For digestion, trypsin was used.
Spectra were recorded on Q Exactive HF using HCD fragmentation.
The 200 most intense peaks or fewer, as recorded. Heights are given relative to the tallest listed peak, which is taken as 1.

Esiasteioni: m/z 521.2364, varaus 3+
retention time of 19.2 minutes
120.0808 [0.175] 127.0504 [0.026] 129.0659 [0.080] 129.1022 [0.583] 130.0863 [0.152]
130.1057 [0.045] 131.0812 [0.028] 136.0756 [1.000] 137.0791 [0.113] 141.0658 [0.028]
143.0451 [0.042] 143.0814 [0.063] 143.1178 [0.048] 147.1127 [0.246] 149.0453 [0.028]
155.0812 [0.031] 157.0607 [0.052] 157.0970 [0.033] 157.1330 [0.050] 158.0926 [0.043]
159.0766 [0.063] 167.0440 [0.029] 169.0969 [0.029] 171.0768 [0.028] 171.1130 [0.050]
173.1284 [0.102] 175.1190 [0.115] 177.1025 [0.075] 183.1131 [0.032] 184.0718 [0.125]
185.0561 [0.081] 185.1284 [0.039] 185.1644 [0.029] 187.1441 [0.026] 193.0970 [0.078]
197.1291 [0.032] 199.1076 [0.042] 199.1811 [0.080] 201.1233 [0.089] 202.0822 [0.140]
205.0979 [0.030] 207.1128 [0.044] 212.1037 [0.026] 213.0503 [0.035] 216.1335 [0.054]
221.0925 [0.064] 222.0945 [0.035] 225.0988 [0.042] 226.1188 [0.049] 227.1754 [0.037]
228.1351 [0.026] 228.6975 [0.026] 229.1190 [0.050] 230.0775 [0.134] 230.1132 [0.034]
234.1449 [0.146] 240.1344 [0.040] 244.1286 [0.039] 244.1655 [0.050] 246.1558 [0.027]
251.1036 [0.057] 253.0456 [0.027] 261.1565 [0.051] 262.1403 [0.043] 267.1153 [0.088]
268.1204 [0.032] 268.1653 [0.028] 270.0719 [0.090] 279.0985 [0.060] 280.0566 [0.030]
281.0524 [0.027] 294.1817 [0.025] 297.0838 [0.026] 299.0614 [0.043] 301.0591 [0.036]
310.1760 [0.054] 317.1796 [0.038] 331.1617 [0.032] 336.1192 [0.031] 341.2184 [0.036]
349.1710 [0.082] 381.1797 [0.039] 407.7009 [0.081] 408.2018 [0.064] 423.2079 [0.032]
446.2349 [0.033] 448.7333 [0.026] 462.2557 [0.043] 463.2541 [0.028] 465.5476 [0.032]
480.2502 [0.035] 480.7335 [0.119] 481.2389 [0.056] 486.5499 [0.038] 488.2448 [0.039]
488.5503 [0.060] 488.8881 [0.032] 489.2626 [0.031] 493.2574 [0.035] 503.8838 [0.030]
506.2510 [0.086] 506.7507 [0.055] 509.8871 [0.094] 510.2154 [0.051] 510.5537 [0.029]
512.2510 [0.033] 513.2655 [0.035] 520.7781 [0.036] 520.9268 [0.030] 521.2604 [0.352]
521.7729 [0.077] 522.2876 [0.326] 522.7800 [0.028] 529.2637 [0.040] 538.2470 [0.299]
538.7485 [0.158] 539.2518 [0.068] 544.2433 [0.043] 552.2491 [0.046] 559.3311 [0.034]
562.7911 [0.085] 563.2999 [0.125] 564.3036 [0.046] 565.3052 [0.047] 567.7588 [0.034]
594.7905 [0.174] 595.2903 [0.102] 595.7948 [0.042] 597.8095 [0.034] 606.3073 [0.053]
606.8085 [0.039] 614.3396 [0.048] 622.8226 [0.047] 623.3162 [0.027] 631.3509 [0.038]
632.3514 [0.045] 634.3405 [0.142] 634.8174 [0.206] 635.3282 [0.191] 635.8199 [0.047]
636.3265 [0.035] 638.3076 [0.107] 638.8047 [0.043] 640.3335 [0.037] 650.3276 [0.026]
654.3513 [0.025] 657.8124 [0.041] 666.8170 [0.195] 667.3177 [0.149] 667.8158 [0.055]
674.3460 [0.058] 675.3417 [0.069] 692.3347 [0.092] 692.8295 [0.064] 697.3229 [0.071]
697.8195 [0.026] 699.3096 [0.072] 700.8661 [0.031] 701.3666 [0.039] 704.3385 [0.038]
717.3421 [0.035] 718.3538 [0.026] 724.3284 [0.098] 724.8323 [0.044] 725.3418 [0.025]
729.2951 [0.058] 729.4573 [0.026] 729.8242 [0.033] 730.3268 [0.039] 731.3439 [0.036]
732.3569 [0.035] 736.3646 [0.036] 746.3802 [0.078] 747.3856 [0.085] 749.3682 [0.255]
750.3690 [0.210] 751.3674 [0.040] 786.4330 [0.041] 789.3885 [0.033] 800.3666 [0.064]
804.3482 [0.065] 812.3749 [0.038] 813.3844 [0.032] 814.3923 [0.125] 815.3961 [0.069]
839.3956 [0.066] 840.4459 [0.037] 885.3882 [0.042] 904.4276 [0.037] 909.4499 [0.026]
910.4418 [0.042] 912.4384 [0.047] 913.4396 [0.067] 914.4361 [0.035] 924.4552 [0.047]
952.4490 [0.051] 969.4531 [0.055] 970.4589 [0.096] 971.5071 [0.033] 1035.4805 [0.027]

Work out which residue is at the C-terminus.
Lysine (K).

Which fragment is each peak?
y1-H2O (129.1022), y1-NH3 (130.0863), y1-H2O 13C (130.1057), immonium Y (136.0756), immonium Y 13C (137.0791), y1 (147.1127), a2 (202.0822), b2-NH3 (213.0503), y2-H2O (216.1335), b2 (230.0775), y2 (234.1449), b3-NH3 (270.0719), y3-CH4SO (317.1796), y3 (381.1797), y7-CH4SO^2+ (448.7333), y7^2+ (480.7335), y7^2+ 13C (481.2389), y8-CH4SO^2+ (506.2510), y8-CH4SO^2+ 13C (506.7507), y8^2+ (538.2470), y8^2+ 13C (538.7485), y8^2+ 13C2 (539.2518), y4 (544.2433), y9-CH4SO^2+ (562.7911), y9^2+ (594.7905), y9^2+ 13C (595.2903), y9^2+ 13C2 (595.7948), y10-CH4SO^2+ (606.3073), y10-CH4SO^2+ 13C (606.8085), y11-CH4SO^2+ (634.8174), y10^2+ (638.3076), y10^2+ 13C (638.8047), y11-H2O^2+ (657.8124), y11^2+ (666.8170), y11^2+ 13C (667.3177), y11^2+ 13C2 (667.8158), y12-CH4SO^2+ (692.3347), y12^2+ (724.3284), y12^2+ 13C (724.8323)

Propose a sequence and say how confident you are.
* NDGSLDRPYYM[Oxidation]SK	99%

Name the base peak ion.
The annotation at m/z 136.0756 is immonium Y, which stands for the immonium ion of tyrosine.

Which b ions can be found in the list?
b2.